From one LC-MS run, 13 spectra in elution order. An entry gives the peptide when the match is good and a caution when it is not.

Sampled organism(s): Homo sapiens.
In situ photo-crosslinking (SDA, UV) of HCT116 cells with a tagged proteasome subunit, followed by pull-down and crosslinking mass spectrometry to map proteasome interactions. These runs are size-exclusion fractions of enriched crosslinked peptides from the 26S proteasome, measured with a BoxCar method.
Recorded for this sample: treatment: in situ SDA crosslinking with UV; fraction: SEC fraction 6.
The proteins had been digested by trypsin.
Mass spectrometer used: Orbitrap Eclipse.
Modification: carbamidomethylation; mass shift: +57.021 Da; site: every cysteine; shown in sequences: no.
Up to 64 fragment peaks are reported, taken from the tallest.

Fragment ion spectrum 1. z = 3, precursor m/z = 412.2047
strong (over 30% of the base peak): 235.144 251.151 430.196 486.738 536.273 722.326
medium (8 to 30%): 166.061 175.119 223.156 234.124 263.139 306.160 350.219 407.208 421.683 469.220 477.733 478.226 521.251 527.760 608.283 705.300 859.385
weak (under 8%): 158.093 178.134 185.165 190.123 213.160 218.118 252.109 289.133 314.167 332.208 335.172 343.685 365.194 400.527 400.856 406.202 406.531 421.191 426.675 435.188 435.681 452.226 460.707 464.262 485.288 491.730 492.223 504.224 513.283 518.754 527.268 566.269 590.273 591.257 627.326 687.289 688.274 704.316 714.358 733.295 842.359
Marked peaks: y1 +R at 175.119; y2 +M at 306.160; y3 +T at 407.208; y4 +N at 521.251; y5 +S at 608.283; y6 +N at 722.326; y7 +H at 859.385; y7++ at 430.196; y8++ +L at 486.738; y9++ +V at 536.273; b2 +YV at 263.139; b4 +LH at 513.283; b5 +N at 627.326; b5++ at 314.167; b6 +S at 714.358; y1-NH3 at 158.093; y2-NH3 at 289.133; y4-NH3 at 504.224; y5-H2O at 590.273; y5-NH3 at 591.257; y6-H2O at 704.316; y6-NH3 at 705.300; y7-NH3 at 842.359; y7-H2O++ at 421.191; y7-NH3++ at 421.683; y8-H2O++ at 477.733; y8-NH3++ at 478.226; y9-H2O++ at 527.268; y9-NH3++ at 527.760; a2 at 235.144; a4 at 485.288; precursor-H2O+++ at 406.202; precursor-NH3+++ at 406.531; internal-VL-CO at 185.165; internal-VL at 213.160; internal-LH-CO at 223.156; internal-LH at 251.151; internal-HN at 252.109; internal-VLH at 350.219; internal-LHN at 365.194; internal-LHNS at 452.226; internal-VLHN at 464.262
Candidates, best first: {"YVLHNSNTMR": "very strong"}
Elemental formula: C52H83N17O16S | Theoretical neutral mass: 1233.5924 Da | Intensity explained: 91% | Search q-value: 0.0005 | Organism: Homo sapiens | Measured neutral mass: 1233.592 Da | Termini: one end was not made by the enzyme

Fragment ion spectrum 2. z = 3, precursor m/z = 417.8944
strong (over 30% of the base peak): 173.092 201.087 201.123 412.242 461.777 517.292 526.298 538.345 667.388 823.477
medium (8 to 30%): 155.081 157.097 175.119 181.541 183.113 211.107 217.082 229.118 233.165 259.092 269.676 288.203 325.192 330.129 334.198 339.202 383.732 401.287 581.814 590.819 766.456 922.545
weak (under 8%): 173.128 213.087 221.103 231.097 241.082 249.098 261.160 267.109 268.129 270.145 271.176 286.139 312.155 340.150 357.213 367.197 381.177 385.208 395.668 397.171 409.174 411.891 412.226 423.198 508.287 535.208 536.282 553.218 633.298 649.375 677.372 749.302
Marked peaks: y1 +R at 175.119; y2 +L at 288.203; y3 +L at 401.287; y4 +H at 538.345; y4++ at 269.676; y5 +E at 667.388; y5++ at 334.198; y6 +V at 766.456; y6++ at 383.732; y7 +G at 823.477; y7++ at 412.242; y8 +V at 922.545; y8++ at 461.777; y9++ +E at 526.298; y10++ +E at 590.819; b2 +AE at 201.087; b3 +E at 330.129; y2-NH3 at 271.176; y4-NH3++ at 261.160; y5-H2O at 649.375; y5-H2O++ at 325.192; y9-H2O++ at 517.292; y10-H2O++ at 581.814; a2 at 173.092; precursor-H2O+++ at 411.891; internal-VG at 157.097; internal-EV-CO at 201.123; internal-EV-H2O at 211.107; internal-EV at 229.118; internal-EE-CO at 231.097; internal-EE-H2O at 241.082; internal-EH-H2O at 249.098; internal-EE at 259.092; internal-EH at 267.109; internal-EVG-H2O at 268.129; internal-EVG at 286.139; internal-EVGV at 385.208; internal-GVEH at 423.198; precursor-H2O+++ M+1 at 412.226
Candidates, best first: {"AEEVGVEHLLR": "very strong"}
Elemental formula: C54H90N16O18 | Theoretical neutral mass: 1250.6619 Da | Intensity explained: 86% | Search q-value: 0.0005 | Organism: Homo sapiens | Measured neutral mass: 1250.661 Da | Termini: one end was not made by the enzyme

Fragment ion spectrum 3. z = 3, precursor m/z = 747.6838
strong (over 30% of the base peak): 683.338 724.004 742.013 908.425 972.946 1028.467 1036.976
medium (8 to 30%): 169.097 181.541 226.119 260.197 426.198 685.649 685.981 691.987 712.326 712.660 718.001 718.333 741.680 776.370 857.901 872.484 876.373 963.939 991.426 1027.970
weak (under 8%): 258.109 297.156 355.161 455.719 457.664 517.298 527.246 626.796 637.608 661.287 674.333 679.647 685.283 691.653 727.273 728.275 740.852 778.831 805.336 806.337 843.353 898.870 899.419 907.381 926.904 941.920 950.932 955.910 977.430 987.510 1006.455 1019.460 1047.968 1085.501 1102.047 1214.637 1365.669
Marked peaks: y2 +IK at 260.197; y4 +QE at 517.298; y7 +NQI at 872.484; y11++ at 626.796; y12 +I at 1365.669; y12++ at 683.338; y13++ +D at 740.852; y14++ +A at 776.370; y15++ +Y at 857.901; y16++ +T at 908.425; y17++ +E at 972.946; y18++ +Q at 1036.976; y18+++ at 691.653; y19++ +P at 1085.501; y19+++ at 724.004; b2 +AP at 169.097; b3 +Q at 297.156; b4 +E at 426.198; b5 +T at 527.246; b8 +YAD at 876.373; y12-H2O++ at 674.333; y16-H2O++ at 899.419; y17-H2O++ at 963.939; y18-H2O++ at 1027.970; b10-H2O at 1028.467; precursor-H2O+++ at 741.680; precursor-NH3+++ at 742.013; internal-PQ at 226.119; internal-QE at 258.109; internal-PQE at 355.161; y18+++ M+1 at 691.987
Candidates, best first: {"APQETYADIGGLDNQIQEIK, carrying a calcium ion in place of two protons (+37.947 Da) at an undetermined site": "strong"}
Organism: Homo sapiens | Measured neutral mass: 2240.030 Da

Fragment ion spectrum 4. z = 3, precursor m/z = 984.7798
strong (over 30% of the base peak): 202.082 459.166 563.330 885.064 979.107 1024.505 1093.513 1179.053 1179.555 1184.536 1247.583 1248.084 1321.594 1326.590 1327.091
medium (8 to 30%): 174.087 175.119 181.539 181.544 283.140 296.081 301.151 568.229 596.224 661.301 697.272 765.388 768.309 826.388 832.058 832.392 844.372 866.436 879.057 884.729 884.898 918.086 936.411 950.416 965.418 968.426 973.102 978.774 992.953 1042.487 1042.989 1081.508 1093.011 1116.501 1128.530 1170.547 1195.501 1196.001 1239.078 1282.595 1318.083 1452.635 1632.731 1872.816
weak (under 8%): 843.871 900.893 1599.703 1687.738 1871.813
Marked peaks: y1 +R at 175.119; y4 +QFL at 563.330; y6 +SD at 765.388; y7 +T at 866.436; y9 +GT at 1024.505; y10 +C at 1184.536; y11 +H at 1321.594; y11++ at 661.301; y12 +M at 1452.635; y13 +F at 1599.703; y14++ +S at 843.871; y15++ +N at 900.893; y16 +A at 1871.813; y16++ at 936.411; y17++ +I at 992.953; y18++ +V at 1042.487; y19++ +T at 1093.011; y20++ +A at 1128.530; y23++ +CH(+15.99)T(-18.01) at 1326.590; y23+++ at 884.729; b2 +NS at 202.082; b3 +V at 301.151; b6 +CH(+15.99)T(-18.01) at 697.272; b7 +A at 768.309; b9 +TV at 968.426; b10 +I at 1081.508; b16++ at 884.898; b22++ at 1195.501; y23-NH3++ at 1318.083; b3-H2O at 283.140; b5-H2O at 596.224; b9-H2O at 950.416; a2 at 174.087; precursor-H2O+++ at 978.774; precursor-NH3+++ at 979.107; y14++ M+1 at 844.372; y23+++ M+1 at 885.064; y18++ M+1 at 1042.989; y19++ M+1 at 1093.513; b22++ M+1 at 1196.001; y16 M+1 at 1872.816
Candidates, best first: {"NSVCH(+15.99)T(-18.01)ATVIANSFMHCGTTSDQFLR": "weak"}
Measured neutral mass: 2951.318 Da

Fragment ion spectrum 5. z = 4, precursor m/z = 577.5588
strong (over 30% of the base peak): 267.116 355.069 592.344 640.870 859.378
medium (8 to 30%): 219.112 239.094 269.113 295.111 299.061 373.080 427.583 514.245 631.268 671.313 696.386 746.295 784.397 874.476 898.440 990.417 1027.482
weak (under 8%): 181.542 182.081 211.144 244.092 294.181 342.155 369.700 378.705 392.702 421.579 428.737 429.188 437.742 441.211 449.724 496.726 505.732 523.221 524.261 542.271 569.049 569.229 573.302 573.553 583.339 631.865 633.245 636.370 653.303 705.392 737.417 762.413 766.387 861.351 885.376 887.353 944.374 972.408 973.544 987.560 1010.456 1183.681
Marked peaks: y2 +FK at 294.181; y6 at 636.370; y7 +T at 737.417; y8 +H at 874.476; y8++ at 437.742; y9 +V at 973.544; y11 +PL at 1183.681; y11++ at 592.344; y12++ +P at 640.870; y12+++ at 427.583; y13++ +E at 705.392; y14++ +N at 762.413; b3 +GFH at 342.155; b4 +S at 429.188; b5 +I at 542.271; b6 +E at 671.313; b7 +L at 784.397; b7++ at 392.702; b8 +N at 898.440; b8++ at 449.724; b9 +E at 1027.482; b9++ at 514.245; y8-H2O++ at 428.737; y11-H2O++ at 583.339; y12-H2O++ at 631.865; y13-H2O++ at 696.386; b5-H2O at 524.261; b6-H2O at 653.303; b7-H2O at 766.387; b8-NH3++ at 441.211; b9-NH3 at 1010.456; b9-NH3++ at 505.732; precursor-NH3++++ at 573.302; internal-PL at 211.144; internal-NE at 244.092; precursor-NH3++++ M+1 at 573.553
Candidates, best first: {"GFHSIELNEPPLVHTAASLFK": "very strong"}
Elemental formula: C107H163N27O30 | Theoretical neutral mass: 2306.2059 Da | Intensity explained: 51% | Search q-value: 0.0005 | Organism: Homo sapiens | Measured neutral mass: 2306.206 Da | Termini: one end was not made by the enzyme

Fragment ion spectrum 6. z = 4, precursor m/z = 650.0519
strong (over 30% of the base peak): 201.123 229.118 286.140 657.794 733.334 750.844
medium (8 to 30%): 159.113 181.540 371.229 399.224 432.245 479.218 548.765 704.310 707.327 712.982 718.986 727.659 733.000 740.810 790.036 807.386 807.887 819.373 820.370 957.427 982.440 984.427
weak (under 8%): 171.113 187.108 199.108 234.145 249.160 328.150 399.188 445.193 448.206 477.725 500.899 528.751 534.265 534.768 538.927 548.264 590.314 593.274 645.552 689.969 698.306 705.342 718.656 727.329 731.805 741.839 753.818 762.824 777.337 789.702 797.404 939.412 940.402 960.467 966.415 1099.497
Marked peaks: y2 +SK at 234.145; y4 +PT at 432.245; y6 +GT at 590.314; y7 +D at 705.342; y8 +D at 820.370; y9 +H at 957.427; y9++ at 479.218; y10++ +V at 528.751; y11++ +E at 593.274; y12++ +E at 657.794; y13++ +V at 707.327; y14++ +S at 750.844; y14+++ at 500.899; y15++ +I at 807.386; b2 +DL at 229.118; b3 +G at 286.140; b4 +L at 399.224; b9 at 984.427; y9-H2O at 939.412; y9-NH3 at 940.402; y14-H2O++ at 741.839; b9-H2O at 966.415; a2 at 201.123; a4 at 371.229; precursor-H2O++++ at 645.552; internal-SV-CO at 159.113; internal-LG at 171.113; internal-SV at 187.108; internal-PT at 199.108; internal-SVEE at 445.193; y15++ M+1 at 807.887
Candidates, best first: {"DLGLPTEAYISVEEVHDDGTPTSK, carrying an aluminium ion in place of three protons (+23.958 Da) at an undetermined site": "strong"}
Organism: Homo sapiens | Measured neutral mass: 2596.178 Da

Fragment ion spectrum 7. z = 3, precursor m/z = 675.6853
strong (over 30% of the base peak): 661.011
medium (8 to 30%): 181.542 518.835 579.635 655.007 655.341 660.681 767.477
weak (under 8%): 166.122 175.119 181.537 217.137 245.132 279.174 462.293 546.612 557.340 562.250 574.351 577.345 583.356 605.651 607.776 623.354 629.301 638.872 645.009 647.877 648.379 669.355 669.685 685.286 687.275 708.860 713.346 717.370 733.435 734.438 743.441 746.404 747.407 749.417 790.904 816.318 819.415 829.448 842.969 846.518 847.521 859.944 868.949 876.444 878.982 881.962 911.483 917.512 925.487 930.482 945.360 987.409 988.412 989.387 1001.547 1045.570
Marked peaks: y1 +R at 175.119; y5 at 557.340; y5++ at 279.174; y7 +PL at 767.477; y8++ +R at 462.293; y9++ +L at 518.835; y10++ +E at 583.356; y11++ +E at 647.877; y12++ +D(+23.96) at 717.370; y13++ +F at 790.904; b2 +ML at 245.132; b8 at 989.387; y10-H2O++ at 574.351; y11-H2O++ at 638.872; y12-NH3++ at 708.860; y15-H2O++ at 881.962; a2 at 217.137; precursor-H2O+++ at 669.685; y11++ M+1 at 648.379
Candidates, best first: {"MLVTFDEELRPLPVSVR + an aluminium ion in place of three protons (+23.958 Da) (site open)": "strong"}
Organism: Homo sapiens | Measured neutral mass: 2024.034 Da

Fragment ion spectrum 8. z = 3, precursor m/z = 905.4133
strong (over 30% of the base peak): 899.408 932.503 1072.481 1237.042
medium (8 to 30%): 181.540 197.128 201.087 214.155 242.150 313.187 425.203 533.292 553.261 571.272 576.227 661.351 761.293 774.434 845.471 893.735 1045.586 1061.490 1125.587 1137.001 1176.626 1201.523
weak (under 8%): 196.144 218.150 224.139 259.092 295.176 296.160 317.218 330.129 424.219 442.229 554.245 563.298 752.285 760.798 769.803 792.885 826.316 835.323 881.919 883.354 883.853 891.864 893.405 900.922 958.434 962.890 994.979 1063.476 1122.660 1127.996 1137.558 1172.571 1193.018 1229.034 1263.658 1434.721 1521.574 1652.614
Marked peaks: y2 +AK at 218.150; y3 +V at 317.218; y5 +SE at 533.292; y6 +Q at 661.351; y7 +I at 774.434; y8 +A at 845.471; y9 +S at 932.503; y10 +L at 1045.586; y11 +M at 1176.626; y12 +S at 1263.658; y14 +GN at 1434.721; y17++ +TD(+21.98)Q at 900.922; y18++ +D at 958.434; y20++ +PM at 1072.481; y21++ +E at 1137.001; y22++ +E at 1201.523; y23++ +A at 1237.042; b2 +QL at 242.150; b3 +A at 313.187; b4 +E at 442.229; b5 +E at 571.272; y20-H2O++ at 1063.476; y21-H2O++ at 1127.996; y22-NH3++ at 1193.018; b2-H2O at 224.139; b3-H2O at 295.176; b3-NH3 at 296.160; b4-H2O at 424.219; b4-NH3 at 425.203; b5-H2O at 553.261; b5-NH3 at 554.245; b14-NH3 at 1521.574; b15-NH3 at 1652.614; a2 at 214.155; precursor-H2O+++ at 899.408; internal-AE at 201.087; internal-EE at 259.092; internal-AEE at 330.129
Candidates, best first: {"QLAEEPMDTDQGNSMLSAIQSEVAK, carrying a sodium ion in place of a proton (+21.982 Da) at an undetermined site": "strong"}
Organism: Homo sapiens | Measured neutral mass: 2713.218 Da

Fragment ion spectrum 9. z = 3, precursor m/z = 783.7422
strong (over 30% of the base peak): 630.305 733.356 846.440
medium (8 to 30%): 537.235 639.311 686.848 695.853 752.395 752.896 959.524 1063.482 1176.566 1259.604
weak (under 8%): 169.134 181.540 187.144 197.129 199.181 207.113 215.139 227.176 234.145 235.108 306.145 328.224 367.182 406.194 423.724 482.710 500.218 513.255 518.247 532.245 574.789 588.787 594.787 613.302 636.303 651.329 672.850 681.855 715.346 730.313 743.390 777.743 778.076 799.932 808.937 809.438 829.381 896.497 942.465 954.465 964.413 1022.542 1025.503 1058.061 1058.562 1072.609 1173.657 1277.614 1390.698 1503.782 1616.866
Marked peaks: y2 +SK at 234.145; y4 +GD at 406.194; y5 +M at 537.235; y6 +V at 636.303; y7 +P at 733.356; y7++ at 367.182; y8 +L at 846.440; y8++ at 423.724; y9 +L at 959.524; y10 +L at 1072.609; y11 +T at 1173.657; y19++ at 1022.542; y20++ +A at 1058.061; b2 +AY at 235.108; b3 +A at 306.145; b9 at 964.413; b9++ at 482.710; b10 +V at 1063.482; b10++ at 532.245; b11 +L at 1176.566; b11++ at 588.787; b12 +T at 1277.614; b12++ at 639.311; b13 +L at 1390.698; b13++ at 695.853; b14 +L at 1503.782; b14++ at 752.395; b15 +L at 1616.866; b15++ at 808.937; y7-H2O at 715.346; b12-H2O at 1259.604; b12-H2O++ at 630.305; b13-H2O++ at 686.848; b14-H2O++ at 743.390; b15-H2O++ at 799.932; a2 at 207.113; precursor-H2O+++ at 777.743; internal-PV-CO at 169.134; internal-LT-CO at 187.144; internal-PV at 197.129; internal-LL-CO at 199.181; internal-LT at 215.139; internal-LL at 227.176; internal-LTL at 328.224; internal-PVMGD at 500.218; b14++ M+1 at 752.896; precursor-H2O+++ M+1 at 778.076; b15++ M+1 at 809.438; y20++ M+1 at 1058.562
Candidates, best first: {"AYAGSNREDVLTLLLPVMGDSK": "very strong"}
Elemental formula: C102H169N27O34S | Theoretical neutral mass: 2348.2046 Da | Intensity explained: 94% | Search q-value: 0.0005 | Organism: Homo sapiens | Measured neutral mass: 2348.205 Da | Termini: one end was not made by the enzyme

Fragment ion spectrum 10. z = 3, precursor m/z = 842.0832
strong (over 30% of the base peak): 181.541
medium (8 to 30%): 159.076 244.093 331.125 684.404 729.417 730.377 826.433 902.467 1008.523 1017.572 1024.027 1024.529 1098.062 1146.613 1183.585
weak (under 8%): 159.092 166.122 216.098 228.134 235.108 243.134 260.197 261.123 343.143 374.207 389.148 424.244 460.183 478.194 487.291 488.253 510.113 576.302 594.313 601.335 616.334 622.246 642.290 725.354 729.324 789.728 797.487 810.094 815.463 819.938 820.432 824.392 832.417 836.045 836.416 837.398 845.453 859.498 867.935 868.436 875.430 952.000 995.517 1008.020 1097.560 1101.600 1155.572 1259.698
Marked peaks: y2 +LK at 260.197; y6 at 684.404; y7 +L at 797.487; y9 +GY at 1017.572; y10 +E at 1146.613; y11 +L at 1259.698; y16++ at 902.467; y17++ +V at 952.000; y18++ +S at 995.517; y19++ +G at 1024.027; y20++ +F at 1097.560; y22++ +GD at 1183.585; b2 +SA at 159.076; b3 +G at 216.098; b4 +D at 331.125; b5 +F at 478.194; b7 +GS at 622.246; b5-H2O at 460.183; internal-VGA at 228.134; internal-AGD at 244.093; W immonium at 159.092; y19++ M+1 at 1024.529; y20++ M+1 at 1098.062
Candidates, best first: {"SAGDFGSVGATEWLEGYLSSLHLK": "very strong"}
Elemental formula: C114H170N28O37 | Theoretical neutral mass: 2523.2282 Da | Intensity explained: 40% | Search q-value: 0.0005 | Organism: Homo sapiens | Measured neutral mass: 2523.228 Da | Termini: one end was not made by the enzyme

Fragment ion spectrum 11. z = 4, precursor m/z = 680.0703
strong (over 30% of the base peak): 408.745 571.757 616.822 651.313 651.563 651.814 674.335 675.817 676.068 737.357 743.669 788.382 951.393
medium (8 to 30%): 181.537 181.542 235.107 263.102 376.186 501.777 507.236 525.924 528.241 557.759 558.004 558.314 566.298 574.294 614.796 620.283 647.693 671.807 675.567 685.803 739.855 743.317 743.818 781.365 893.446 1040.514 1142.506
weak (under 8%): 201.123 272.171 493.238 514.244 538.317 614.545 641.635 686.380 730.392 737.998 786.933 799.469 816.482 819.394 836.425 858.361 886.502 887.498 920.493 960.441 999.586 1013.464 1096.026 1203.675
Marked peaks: y2 +PR at 272.171; y6 at 816.482; y6++ at 408.745; y8++ +AD at 501.777; y9++ +E at 566.298; y10++ +T at 616.822; y11++ +D at 674.335; y12++ +M at 739.855; y13++ +P at 788.382; y13+++ at 525.924; y18+++ at 743.669; y19+++ +L at 781.365; y20++++ +L at 614.545; y21++++ +F at 651.313; b2 +DF at 263.102; b3 +L at 376.186; b8 at 1013.464; b9 +E at 1142.506; y4-NH3 at 558.314; a2 at 235.107; precursor-H2O++++ at 675.567; precursor-NH3++++ at 675.817; y20++++ M+1 at 614.796; y21++++ M+1 at 651.563; y21++++ M+2 at 651.814; precursor-NH3++++ M+1 at 676.068
Candidates, best first: {"DFLLPFLEEPMDTEADLQFRPR plus a calcium ion in place of two protons (+37.947 Da), site not determined": "strong"}
Organism: Homo sapiens | Measured neutral mass: 2716.252 Da

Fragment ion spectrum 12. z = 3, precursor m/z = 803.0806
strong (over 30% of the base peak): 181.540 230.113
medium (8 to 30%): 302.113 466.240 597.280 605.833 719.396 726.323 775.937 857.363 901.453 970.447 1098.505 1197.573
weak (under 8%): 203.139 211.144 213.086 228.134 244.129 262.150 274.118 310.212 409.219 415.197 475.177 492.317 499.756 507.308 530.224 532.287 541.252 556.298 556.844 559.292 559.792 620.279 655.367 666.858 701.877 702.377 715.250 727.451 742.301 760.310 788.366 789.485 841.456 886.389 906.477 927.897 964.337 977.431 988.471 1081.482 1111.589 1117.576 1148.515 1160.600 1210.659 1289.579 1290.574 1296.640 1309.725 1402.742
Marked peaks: y2 +SR at 262.150; y3 +F at 409.219; y4 +G at 466.240; y5 +M at 597.280; y6 +E at 726.323; y7 +M at 857.363; y8 +L at 970.447; y9 +Q at 1098.505; y10 +V at 1197.573; y11 +V at 1296.640; b5 at 620.279; b7 +PA at 788.366; b8 +L at 901.453; b9++ +P at 499.756; b10 +I at 1111.589; b10++ at 556.298; b11 +V at 1210.659; b11++ at 605.833; b12 +V at 1309.725; b12++ at 655.367; b13++ +Q at 719.396; b14++ +L at 775.937; b15++ +M at 841.456; y9-NH3 at 1081.482; b10-H3PO4++ at 507.308; b11-H3PO4++ at 556.844; internal-LP at 211.144; internal-VQ at 228.134; internal-PIV at 310.212; internal-PALPI at 492.317
Candidates, best first: {"KQS(+79.97)PVPALPIVVQLMEMGFSR": "strong"}
Elemental formula: C105H176N27O31PS2 | Theoretical neutral mass: 2406.2205 Da | Intensity explained: 47% | Organism: Homo sapiens | Measured neutral mass: 2406.220 Da

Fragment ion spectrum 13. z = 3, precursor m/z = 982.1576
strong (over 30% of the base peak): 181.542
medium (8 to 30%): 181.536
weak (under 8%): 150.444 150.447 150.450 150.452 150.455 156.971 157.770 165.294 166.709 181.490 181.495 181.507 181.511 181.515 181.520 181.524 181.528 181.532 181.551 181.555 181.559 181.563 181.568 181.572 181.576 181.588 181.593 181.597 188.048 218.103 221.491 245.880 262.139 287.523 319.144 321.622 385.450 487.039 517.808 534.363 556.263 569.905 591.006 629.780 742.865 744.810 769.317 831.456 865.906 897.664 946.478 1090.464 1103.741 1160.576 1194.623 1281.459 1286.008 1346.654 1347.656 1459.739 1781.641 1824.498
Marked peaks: y2 +DK at 262.139; y8 at 831.456; y9 +D at 946.478; y11 +DV at 1160.576; y12 +W at 1346.654; y13 +L at 1459.739; b12++ at 556.263; b13++ +M(+15.99) at 629.780; b15++ +IL at 742.865; y12 M+1 at 1347.656
Candidates, best first: {"DHGMLSAAASLGM(+15.99)ILLWDVDGGLTQIDK via the M+1 peak": "moderate", "DHGM(+15.99)LSAAASLGMILLWDVDGGLTQIDK via the M+1 peak": "very weak"}
Positional isomers that this scan does not fully resolve.
Organism: Homo sapiens | Measured neutral mass: 2943.451 Da (M+1 peak)